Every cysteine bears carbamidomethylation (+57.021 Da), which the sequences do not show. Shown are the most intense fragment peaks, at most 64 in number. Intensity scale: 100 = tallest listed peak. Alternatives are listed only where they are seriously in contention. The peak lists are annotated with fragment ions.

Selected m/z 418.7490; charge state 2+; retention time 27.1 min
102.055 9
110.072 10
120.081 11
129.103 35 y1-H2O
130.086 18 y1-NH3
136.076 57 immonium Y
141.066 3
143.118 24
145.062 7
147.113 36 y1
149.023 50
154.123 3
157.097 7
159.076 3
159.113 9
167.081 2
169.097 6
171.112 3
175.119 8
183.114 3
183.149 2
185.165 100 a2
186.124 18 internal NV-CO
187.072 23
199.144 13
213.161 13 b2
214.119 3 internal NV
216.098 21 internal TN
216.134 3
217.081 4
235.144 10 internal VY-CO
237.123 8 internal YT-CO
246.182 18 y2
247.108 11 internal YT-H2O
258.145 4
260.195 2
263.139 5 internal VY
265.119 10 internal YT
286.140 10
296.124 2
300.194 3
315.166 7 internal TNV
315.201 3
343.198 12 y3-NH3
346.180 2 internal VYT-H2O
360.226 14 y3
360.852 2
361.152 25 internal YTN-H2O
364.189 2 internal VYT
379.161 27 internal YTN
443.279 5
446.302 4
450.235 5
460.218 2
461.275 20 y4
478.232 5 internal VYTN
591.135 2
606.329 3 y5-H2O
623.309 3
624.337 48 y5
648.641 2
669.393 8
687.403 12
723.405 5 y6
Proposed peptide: LVYTNVK (confidence 99%)
Monoisotopic mass: 835.4804 Da
Intensity explained: 66%
Cleavages seen: 6 of 6
Neutral mass: 835.483 Da
Residues the ladder does not order: none

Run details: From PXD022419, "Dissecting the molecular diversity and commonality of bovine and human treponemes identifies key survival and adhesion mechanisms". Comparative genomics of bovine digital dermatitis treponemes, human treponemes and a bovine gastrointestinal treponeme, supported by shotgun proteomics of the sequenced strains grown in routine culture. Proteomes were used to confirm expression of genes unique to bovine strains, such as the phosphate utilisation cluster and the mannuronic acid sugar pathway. Conditions of this sample: material: cell pellet. For digestion, trypsin was used. The instrument was Q Exactive.